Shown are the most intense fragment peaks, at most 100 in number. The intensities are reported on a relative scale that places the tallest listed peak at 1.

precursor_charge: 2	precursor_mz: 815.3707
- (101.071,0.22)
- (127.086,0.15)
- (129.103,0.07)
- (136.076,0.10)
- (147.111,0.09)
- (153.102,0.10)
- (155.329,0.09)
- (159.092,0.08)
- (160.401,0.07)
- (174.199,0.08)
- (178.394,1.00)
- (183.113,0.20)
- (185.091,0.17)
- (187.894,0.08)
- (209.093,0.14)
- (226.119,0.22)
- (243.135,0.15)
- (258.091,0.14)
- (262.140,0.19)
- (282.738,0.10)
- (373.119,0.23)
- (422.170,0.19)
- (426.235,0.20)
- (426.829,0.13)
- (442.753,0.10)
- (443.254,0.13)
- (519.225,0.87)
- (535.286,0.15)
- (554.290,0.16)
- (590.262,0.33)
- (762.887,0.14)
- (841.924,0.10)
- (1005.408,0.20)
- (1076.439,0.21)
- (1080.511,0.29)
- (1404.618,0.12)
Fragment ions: {"101.071": "a1", "129.103": "y1-H2O", "147.111": "y1", "159.092": "imm. W", "185.091": "internal PS", "226.119": "b2", "258.091": "internal PC[+57.0215]", "262.140": "y2", "373.119": "internal PC[+57.0215]D", "422.170": "y3", "426.235": "b4", "519.225": "y4", "554.290": "b5", "590.262": "y5", "1005.408": "y8", "1076.439": "y9", "1404.618": "y12"}
Best hit: [+57.0215]-APSLQAWNDAPC[+57.0215]DK
Chance of being right: 60%
Alternatives: none

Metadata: The sample is from Homo sapiens. Sample details: material: facial skin (microdermabrasion sample). Proteolysis was carried out with trypsin. Mass spectrometer: Orbitrap Fusion Lumos. Fragmentation method: HCD.